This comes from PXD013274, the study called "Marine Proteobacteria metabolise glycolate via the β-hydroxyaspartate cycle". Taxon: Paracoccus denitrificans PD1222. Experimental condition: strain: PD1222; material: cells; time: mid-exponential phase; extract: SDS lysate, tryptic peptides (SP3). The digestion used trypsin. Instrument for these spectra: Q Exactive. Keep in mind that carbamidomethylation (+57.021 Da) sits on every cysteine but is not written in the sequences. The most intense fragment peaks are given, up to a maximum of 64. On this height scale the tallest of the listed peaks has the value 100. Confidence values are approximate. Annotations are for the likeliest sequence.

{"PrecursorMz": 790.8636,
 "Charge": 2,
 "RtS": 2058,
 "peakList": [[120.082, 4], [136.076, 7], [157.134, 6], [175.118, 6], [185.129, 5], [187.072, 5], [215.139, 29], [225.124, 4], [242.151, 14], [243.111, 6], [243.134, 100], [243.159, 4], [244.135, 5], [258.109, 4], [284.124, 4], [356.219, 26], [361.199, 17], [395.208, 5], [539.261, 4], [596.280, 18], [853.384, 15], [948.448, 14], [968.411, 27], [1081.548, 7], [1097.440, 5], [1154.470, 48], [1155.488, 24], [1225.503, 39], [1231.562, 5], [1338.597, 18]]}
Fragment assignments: 175.118 y1, 395.208 y3, 539.261 y5, 596.280 y6, 853.384 y8, 968.411 y9, 1097.440 y10, 1154.470 y11, 1225.503 y12, 1338.597 y13, 243.134 b2, 356.219 b3, 225.124 b2-18, 215.139 a2, 157.134 int IA-28, 185.129 int IA, 187.072 int GE, 242.151 int IAG, 243.111 int QGG, 258.109 int EQ, 136.076 imm Y, 244.135 b2 iso1
Best match: LEIAGEDEQGGSGYR [secure, 99%]
Modifications: none
Chemical formula: C65H101N19O27
Calculated mass: 1579.7114 Da
Bonds covered: 10 of 14
Residues the ladder does not order: L1-E2, E8-Q9, G11-S12, G13-Y14